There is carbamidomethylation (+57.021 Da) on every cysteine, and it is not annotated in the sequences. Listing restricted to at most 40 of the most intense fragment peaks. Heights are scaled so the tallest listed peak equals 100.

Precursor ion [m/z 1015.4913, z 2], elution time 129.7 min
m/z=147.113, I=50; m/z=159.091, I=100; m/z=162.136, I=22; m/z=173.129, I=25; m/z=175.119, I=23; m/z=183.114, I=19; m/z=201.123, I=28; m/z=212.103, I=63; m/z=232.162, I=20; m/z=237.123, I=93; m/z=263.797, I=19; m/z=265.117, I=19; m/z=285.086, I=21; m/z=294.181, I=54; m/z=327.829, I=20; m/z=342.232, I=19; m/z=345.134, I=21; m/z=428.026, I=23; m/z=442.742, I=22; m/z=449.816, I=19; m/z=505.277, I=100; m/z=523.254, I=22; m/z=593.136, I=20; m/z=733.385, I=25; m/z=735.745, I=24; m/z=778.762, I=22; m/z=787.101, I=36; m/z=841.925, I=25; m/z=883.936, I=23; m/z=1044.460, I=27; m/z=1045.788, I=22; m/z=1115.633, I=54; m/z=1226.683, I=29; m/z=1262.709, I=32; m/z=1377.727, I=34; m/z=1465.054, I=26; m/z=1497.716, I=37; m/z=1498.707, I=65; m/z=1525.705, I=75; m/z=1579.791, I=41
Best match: TYWDSDFPRPFLPNFK
Match probability: 0.99
PTMs: none | Molecular formula: C99H132N22O25 | Mass error: -2.6 ppm | Backbone bonds with an ion: 8 of 15 | Measured neutral mass: 2028.968 Da | Stretches of unproven order: T1-Y2, D4-S5, P8-L12, P13-N14
Fragment ions: {"159.09": "immonium W", "505.28": "y4", "237.12": "a2", "1525.71": "b12", "212.10": "internal PN", "294.18": "y2", "1115.63": "y9", "147.11": "y1", "1579.79": "y13", "1497.72": "a12", "1377.73": "y11", "1262.71": "y10", "265.12": "b2"}

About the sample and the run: organism=Dicentrarchus labrax. Recorded for this sample: material: liver; time: 85 days of feeding. The peptides come from proteins digested with trypsin. Acquired on Q Exactive.